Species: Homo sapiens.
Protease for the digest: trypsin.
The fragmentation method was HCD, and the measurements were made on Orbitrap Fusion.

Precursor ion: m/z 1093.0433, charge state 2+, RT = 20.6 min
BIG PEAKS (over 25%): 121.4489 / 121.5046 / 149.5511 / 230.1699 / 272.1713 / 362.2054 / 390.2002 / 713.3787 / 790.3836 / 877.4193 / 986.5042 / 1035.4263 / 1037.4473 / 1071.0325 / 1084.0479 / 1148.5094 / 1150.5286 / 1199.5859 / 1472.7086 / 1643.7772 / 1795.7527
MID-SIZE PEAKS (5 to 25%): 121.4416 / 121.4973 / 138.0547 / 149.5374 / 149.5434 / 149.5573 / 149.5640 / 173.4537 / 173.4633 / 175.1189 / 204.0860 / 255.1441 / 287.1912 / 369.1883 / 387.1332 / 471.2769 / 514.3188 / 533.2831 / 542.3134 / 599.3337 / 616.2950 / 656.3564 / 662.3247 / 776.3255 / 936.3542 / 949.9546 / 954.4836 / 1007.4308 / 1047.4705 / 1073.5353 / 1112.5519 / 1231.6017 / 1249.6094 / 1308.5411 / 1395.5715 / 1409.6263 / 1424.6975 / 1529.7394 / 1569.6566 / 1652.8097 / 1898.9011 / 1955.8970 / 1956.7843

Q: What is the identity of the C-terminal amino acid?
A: Arginine, symbol R.

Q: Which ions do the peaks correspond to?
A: y1+ = 175.1189, cleaved tag = 230.1699, b1+ = 287.1912, b3+ = 471.2769, a4+ = 514.3188, y4+ = 533.2831, b4+ = 542.3134, b5+ = 599.3337, b6+ = 656.3564, y5+ = 662.3247, b7+ = 713.3787, y20++ = 949.9546, b10+ = 954.4836, y8+ = 986.5042, y9+ = 1073.5353, precursor-H2O++ = 1084.0479, b12+ = 1112.5519, b13+ = 1199.5859, y11+ = 1231.6017, b15+ = 1424.6975, y14+ = 1472.7086, y15+ = 1529.7394, y17+ = 1643.7772, b17+ = 1652.8097, y20+ = 1898.9011

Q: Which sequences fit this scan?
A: [TMT6plex]-GPSAGGGPGSGTSPQVEWTAR
Estimated confidence: very high
Another precursor seems to contribute: [TMT6plex]-C[Carbamidomethyl]PEC[Carbamidomethyl]C[Carbamidomethyl]VIC[Carbamidomethyl]SPGSYNPR, charge 2, m/z 1092.98; its peaks: y2+ = 272.1713, b3+ = 616.2950, b4+ = 776.3255, y7+ = 790.3836, y8+ = 877.4193, b5+ = 936.3542, b6+ = 1035.4263, y9+ = 1037.4473, b7+ = 1148.5094, y10+ = 1150.5286, b8+ = 1308.5411, b9+ = 1395.5715, y12+ = 1409.6263, y13+ = 1569.6566, y15+ = 1795.7527